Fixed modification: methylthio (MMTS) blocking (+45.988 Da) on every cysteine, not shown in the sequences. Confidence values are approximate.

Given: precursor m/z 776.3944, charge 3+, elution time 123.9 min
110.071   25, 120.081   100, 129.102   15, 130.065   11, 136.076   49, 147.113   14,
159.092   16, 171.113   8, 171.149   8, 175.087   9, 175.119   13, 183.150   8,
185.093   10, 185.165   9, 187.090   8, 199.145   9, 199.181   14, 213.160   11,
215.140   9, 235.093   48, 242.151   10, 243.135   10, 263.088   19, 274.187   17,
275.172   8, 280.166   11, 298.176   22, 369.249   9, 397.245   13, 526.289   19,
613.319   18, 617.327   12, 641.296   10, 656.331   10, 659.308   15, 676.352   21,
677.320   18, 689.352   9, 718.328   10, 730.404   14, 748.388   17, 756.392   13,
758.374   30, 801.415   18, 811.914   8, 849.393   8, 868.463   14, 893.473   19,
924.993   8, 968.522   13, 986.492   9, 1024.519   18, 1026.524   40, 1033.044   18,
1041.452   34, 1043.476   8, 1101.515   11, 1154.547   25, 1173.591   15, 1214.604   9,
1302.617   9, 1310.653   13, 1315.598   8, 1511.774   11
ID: CIESLLQAIHFPQPLSDDVR [very strong]
Modifications: only the fixed ones; Theoretical neutral mass: 2326.1450 Da; Bond coverage: 11 of 19; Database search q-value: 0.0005; Protein: Glucokinase regulatory protein (Gckr, Q07071); Residues: 534-553; Species: Rattus norvegicus; Observed mass: 2326.161 Da; Order taken from the database: C1-I2, Q7-I9, P12-Q13, P14-D18
Peak labels:
* 110.071 = H immonium
* 120.081 = F immonium
* 175.119 = y1
* 235.093 = a2
* 263.088 = b2
* 274.187 = y2
* 280.166 = int. PLS-H2O
* 298.176 = int. PLS
* 801.415 = y7
* 811.914 = y14++
* 868.463 = y15++
* 924.993 = y16++
* 968.522 = y17++
* 1024.519 = y18-NH3++
* 1026.524 = y9
* 1033.044 = y18++
* 1173.591 = y10
* 1310.653 = y11

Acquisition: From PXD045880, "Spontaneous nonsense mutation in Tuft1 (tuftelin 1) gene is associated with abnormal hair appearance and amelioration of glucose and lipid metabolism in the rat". Taxon: Rattus norvegicus. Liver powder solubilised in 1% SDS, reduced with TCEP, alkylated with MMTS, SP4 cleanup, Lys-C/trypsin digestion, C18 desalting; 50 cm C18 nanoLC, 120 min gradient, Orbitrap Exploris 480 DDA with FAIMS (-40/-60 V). Sample details: strain: BXH6 recombinant inbred; material: liver; genotype: wild type. Protease for the digest: trypsin. The mass spectrometer used was Orbitrap Exploris 480, with HCD as the fragmentation method.